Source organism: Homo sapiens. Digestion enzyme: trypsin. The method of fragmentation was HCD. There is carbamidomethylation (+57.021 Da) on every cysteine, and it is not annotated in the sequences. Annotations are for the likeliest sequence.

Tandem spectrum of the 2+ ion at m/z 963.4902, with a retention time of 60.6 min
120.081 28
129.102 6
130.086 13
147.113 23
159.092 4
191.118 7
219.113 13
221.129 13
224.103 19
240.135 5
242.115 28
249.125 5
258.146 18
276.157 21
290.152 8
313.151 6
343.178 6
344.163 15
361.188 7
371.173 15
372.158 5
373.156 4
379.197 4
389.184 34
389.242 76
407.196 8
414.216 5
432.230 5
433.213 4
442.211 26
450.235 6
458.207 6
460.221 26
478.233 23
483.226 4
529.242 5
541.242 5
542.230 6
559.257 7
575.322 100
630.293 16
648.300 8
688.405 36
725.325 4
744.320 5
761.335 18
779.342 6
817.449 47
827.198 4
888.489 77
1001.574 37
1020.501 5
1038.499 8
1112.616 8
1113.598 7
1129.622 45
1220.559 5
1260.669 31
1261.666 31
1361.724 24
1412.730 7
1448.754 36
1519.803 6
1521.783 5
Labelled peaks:
147.113 y1
276.157 y2
389.242 y3
575.322 y4
688.405 y5
817.449 y6
888.489 y7
1001.574 y8
1129.622 y9
1260.669 y10
1361.724 y11
1448.754 y12
1519.803 y13
407.196 b4
478.233 b5
1038.499 b10
129.102 y1-H2O
130.086 y1-NH3
258.146 y2-H2O
1112.616 y9-NH3
242.115 b3-H2O
389.184 b4-H2O
460.221 b5-H2O
648.300 b7-H2O
779.342 b8-H2O
1220.559 b12-H2O
379.197 a4
450.235 a5
191.118 int(FA-CO)
219.113 int(FA)
221.129 int(TF-CO)
249.125 int(TF)
120.081 immonium F
159.092 immonium W
1261.666 y10 iso1
Ranked matches:
#1 ASTFASTMQLAELWLEK, probability 0.99
Precursor error: +2.8 ppm
Matched intensity: 79%
Source protein: Chondroitin sulfate synthase 3 (CHSY3, Q70JA7)
Protein positions: 855-871
Organism: Homo sapiens
Neutral mass: 1924.966 Da
Order taken from the database: A1-F4